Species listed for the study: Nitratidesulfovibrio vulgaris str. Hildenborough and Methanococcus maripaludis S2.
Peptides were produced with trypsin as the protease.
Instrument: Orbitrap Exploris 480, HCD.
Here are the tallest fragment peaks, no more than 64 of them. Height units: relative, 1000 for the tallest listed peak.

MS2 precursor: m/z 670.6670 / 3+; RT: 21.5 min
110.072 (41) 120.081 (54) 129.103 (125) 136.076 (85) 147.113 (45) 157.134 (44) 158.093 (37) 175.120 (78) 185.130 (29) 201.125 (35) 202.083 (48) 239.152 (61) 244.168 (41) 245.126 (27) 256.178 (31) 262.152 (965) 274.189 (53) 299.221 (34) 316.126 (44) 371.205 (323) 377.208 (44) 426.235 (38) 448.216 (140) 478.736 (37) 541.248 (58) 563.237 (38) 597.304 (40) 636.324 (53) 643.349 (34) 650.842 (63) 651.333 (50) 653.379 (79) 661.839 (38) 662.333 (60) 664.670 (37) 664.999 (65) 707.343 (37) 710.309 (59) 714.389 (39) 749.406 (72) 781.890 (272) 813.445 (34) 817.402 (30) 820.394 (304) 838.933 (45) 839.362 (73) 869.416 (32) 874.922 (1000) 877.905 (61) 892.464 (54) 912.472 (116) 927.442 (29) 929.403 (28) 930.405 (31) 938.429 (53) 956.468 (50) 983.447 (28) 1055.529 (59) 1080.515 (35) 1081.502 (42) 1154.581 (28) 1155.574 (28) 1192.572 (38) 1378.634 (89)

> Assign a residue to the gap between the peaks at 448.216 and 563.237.
The peaks are 115.021 apart, matching aspartate (D) with residue mass 115.027.

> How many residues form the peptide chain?
Length: 17 residues.

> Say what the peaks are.
y1 = 175.120, y2 = 262.152, y4 = 448.216, y5 = 563.237, y6 = 710.309, y7 = 839.362, y8 = 938.429, y12++ = 707.343, y14++ = 820.394, y15++ = 877.905, b2 = 256.178, b3 = 371.205, b5 = 597.304, b6++ = 377.208, b11++ = 650.842, b13++ = 781.890, b14++ = 817.402, b15++ = 874.922, y1-NH3 = 158.093, y2-NH3 = 245.126, b2-NH3 = 239.152, b8-NH3 = 956.468, b8-NH3++ = 478.736, b9-NH3 = 1055.529, b10-NH3 = 1154.581, precursor-H2O+++ = 664.670, immonium F = 120.081, immonium Y = 136.076, precursor-H2O+++ iso1 = 664.999

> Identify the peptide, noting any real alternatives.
{"VRDPERYGVVEFDADSR": 0.99}

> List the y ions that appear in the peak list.
y1, y2, y4, y5, y6, y7, y8, y12, y14 and y15.